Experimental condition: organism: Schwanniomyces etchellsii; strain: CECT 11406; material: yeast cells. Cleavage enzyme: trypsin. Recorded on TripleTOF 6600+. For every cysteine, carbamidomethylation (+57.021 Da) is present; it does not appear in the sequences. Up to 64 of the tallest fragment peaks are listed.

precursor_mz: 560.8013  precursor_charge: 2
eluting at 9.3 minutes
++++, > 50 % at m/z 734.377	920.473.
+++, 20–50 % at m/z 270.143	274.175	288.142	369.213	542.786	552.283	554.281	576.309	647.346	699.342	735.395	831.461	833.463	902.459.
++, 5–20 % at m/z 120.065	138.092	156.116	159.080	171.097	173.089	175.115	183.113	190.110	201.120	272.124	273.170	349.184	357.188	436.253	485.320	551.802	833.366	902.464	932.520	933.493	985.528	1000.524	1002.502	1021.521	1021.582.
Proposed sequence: VTSVSANLSSR
Confidence: 99%
Modifications: none | Chemical formula: C45H81N15O18 | Precursor mass error: -0.3 ppm | Explained intensity: 56% | Measured neutral mass: 1119.588 Da
Fragment annotation: 920.473 y9, 734.377 y7, 270.143 b3-H2O, 369.213 b4-H2O, 647.346 y6, 833.463 y8, 576.309 y5, 552.283 precursor-NH3++, 1021.521 y10, 201.120 b2, 349.184 y3, 551.802 precursor-H2O++, 902.464 y9-H2O, 183.113 b2-H2O